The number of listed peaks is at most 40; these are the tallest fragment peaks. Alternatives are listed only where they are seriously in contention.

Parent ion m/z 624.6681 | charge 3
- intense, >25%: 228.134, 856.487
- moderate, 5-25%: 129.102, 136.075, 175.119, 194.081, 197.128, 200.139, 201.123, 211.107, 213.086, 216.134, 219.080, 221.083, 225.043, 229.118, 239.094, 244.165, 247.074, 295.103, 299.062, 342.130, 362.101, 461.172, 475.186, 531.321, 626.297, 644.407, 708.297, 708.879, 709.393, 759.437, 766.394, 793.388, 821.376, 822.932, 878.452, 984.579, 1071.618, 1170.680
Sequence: VQIDMDVSKPDLTAALR (99%)
Modified residues: none
Formula: C80H138N22O27S
Mass error: +0.1 ppm
Cleavages seen: 11 of 16
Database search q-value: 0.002
Stretches of unproven order: V1-Q2, M5-D6, T13-L16
Fragment ions:
- 856.49: y8
- 228.13: b2
- 1071.62: y10
- 362.10: DMD internal
- 766.39: y14²⁺
- 644.41: y6
- 211.11: b2-NH3
- 216.13: SK internal
- 822.93: y15²⁺
- 247.07: DM internal
- 984.58: y9
- 175.12: y1
- 229.12: ID internal
- 759.44: y7
- 708.88: y13²⁺
- 878.45: y16-NH3²⁺
- 475.19: IDMD internal
- 219.08: DM-CO internal
- 201.12: ID-CO internal
- 213.09: PD internal
- 200.14: a2
- 1170.68: y11
- 531.32: y5
- 461.17: DMDV internal

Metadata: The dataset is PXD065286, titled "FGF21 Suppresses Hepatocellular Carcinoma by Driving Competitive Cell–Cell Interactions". Sample from Canis lupus familiaris. Protein cleavage by trypsin. The mass spectrometer was Q Exactive.